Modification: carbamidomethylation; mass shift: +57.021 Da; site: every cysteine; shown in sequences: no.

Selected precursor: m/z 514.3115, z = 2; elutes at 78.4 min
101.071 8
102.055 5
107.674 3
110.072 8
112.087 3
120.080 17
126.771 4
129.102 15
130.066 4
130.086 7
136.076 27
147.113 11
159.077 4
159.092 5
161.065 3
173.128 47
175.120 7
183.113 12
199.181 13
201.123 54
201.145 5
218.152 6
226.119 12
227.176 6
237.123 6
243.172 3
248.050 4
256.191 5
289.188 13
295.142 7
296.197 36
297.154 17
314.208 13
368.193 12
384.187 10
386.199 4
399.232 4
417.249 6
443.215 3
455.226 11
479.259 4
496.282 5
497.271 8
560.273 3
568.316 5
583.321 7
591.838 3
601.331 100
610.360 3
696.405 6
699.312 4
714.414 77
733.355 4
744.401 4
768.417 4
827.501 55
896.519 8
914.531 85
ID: ISLLSPQAAK
Chance of being right: 99%
Close rivals: nothing close
Mods: none; Monoisotopic mass: 1026.6073 Da; Precursor error: +1.1 ppm; Bonds covered: 8 of 9; From protein: Altered inheritance of mitochondria protein 24, mitochondrial (AIM24, P47127); Location: 15-24; Organism: Saccharomyces cerevisiae; Measured neutral mass: 1026.608 Da; Peptide ends: one end was not made by the enzyme; Residues the ladder does not order: S5-P6
Labelled peaks: 101.07 [Q immonium], 129.10 [y1-H2O], 130.09 [y1-NH3], 147.11 [y1], 173.13 [a2], 183.11 [b2-H2O], 199.18 [int LL-CO], 201.12 [b2], 218.15 [y2], 226.12 [int PQ], 227.18 [int LL], 289.19 [y3], 296.20 [b3-H2O], 297.15 [int PQA], 314.21 [b3], 368.19 [int PQAA], 384.19 [int SPQA], 417.25 [y4], 497.27 [y5-NH3], 583.32 [y6-H2O], 601.33 [y6], 696.41 [y7-H2O], 714.41 [y7], 827.50 [y8], 896.52 [y9-H2O], 914.53 [y9]

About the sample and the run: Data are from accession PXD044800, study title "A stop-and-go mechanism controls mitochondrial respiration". Sample from Saccharomyces cerevisiae. Recorded for this sample: material: mitochondria. The protease used was trypsin. The instrument used was Orbitrap Exploris 480.